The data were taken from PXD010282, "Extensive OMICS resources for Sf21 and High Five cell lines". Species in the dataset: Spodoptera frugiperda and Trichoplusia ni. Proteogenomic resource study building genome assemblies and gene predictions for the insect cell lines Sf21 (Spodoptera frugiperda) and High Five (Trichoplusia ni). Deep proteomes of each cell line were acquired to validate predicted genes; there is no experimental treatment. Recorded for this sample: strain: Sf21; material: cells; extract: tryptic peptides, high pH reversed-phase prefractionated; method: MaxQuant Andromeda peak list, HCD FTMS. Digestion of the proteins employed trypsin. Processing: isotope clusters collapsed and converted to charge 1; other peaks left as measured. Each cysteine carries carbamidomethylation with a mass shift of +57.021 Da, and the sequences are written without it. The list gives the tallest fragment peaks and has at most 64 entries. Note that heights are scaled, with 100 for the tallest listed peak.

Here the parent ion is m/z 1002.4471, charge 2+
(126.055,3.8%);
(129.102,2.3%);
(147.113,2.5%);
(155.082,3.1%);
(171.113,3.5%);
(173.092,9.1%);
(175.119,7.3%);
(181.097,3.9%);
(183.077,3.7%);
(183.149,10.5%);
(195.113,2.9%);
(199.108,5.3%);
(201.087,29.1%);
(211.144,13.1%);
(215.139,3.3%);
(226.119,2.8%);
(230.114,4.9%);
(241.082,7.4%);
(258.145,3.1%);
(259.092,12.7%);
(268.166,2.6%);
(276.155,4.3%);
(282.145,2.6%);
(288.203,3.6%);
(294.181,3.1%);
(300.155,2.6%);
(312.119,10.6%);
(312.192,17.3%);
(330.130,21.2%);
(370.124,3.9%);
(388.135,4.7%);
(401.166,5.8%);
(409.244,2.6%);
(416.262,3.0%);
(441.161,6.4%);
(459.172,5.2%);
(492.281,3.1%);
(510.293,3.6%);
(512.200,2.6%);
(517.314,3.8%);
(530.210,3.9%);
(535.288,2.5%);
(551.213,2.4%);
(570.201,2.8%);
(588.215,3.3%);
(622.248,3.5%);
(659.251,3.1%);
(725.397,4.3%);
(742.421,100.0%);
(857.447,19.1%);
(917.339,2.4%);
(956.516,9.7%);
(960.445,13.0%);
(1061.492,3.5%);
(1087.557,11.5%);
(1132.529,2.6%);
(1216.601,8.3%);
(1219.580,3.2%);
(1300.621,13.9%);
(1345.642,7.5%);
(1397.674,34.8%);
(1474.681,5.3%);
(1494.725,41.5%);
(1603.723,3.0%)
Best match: AEEAEEEEMVDPQTQLR
Certainty: confident
Alternative assignments: none
Mods: none; Mass error: +0.3 ppm; Explained intensity: 58%; Backbone bonds with an ion: 14 of 16; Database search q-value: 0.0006; Source protein: Cytochrome b-c1 complex subunit 6 (LOC118274527, A0A2H1V8E7); Neutral mass: 2002.880 Da; Residues whose order the peaks leave open: A1-E2, P12-Q13
Peak assignments: [(175.119, "y1"), (288.203, "y2"), (416.262, "y3"), (517.314, "y4"), (742.421, "y6"), (857.447, "y7"), (956.516, "y8"), (1087.557, "y9"), (1216.601, "y10"), (1345.642, "y11"), (1474.681, "y12"), (1603.723, "y13"), (201.087, "b2"), (330.130, "b3"), (401.166, "b4"), (530.210, "b5"), (659.251, "b6"), (917.339, "b8"), (725.397, "y6-NH3"), (183.077, "b2-H2O"), (312.119, "b3-H2O"), (512.200, "b5-H2O"), (173.092, "a2"), (226.119, "internal-PQ"), (230.114, "internal-QT"), (241.082, "internal-EE-H2O"), (259.092, "internal-EE"), (370.124, "internal-EEE-H2O"), (388.135, "internal-EEE"), (459.172, "internal-EEAE")]